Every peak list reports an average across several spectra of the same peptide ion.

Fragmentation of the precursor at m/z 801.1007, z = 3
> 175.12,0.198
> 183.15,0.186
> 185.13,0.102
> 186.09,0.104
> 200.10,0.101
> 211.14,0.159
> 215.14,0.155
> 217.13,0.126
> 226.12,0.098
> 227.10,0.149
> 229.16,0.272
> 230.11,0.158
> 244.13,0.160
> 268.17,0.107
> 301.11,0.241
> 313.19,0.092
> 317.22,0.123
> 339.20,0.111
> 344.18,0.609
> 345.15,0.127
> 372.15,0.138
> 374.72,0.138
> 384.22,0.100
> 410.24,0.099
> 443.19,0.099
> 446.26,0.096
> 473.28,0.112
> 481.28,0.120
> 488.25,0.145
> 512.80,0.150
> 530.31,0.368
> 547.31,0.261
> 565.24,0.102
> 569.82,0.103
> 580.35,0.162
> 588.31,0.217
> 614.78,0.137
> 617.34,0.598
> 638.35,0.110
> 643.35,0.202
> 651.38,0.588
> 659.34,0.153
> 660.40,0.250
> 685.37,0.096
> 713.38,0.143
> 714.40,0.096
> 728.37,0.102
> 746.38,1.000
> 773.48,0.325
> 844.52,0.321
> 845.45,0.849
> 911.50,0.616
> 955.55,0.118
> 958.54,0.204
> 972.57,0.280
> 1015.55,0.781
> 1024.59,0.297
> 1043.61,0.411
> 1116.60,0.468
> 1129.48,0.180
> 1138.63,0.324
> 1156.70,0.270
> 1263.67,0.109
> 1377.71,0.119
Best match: VPGIAAAAPYINFTGLVESGANLR
Confidence in the match: very strong, 99%
Also possible: nothing close
Modified residues: none; Molecular formula: C109H173N29O32; Share of listed intensity explained: 52%; Cleavages seen: 14 of 23
Fragment ions: 746.38 [y7+], 845.45 [y8+], 1015.55 [y10+], 911.50 [b10+], 617.34 [y6+], 651.38 [b8+], 1116.60 [y11+], 530.31 [y5+], 1138.63 [b12+], 1024.59 [b11+], 958.54 [y9+], 175.12 [y1+], 580.35 [b7+], 488.25 [int(PYIN)], 481.28 [int(PGIAAA)], 1377.71 [y13+], 473.28 [y4+], 339.20 [int(PGIA)], 1263.67 [y12+], 268.17 [int(PGI)], 186.09 [int(AN)], 728.37 [y7-H2O+], 185.13 [int(IA)], 410.24 [int(PGIAA)], 313.19 [int(GIAA)]

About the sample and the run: The biological source of the sample is Escherichia coli. Ion dissociation was performed by HCD.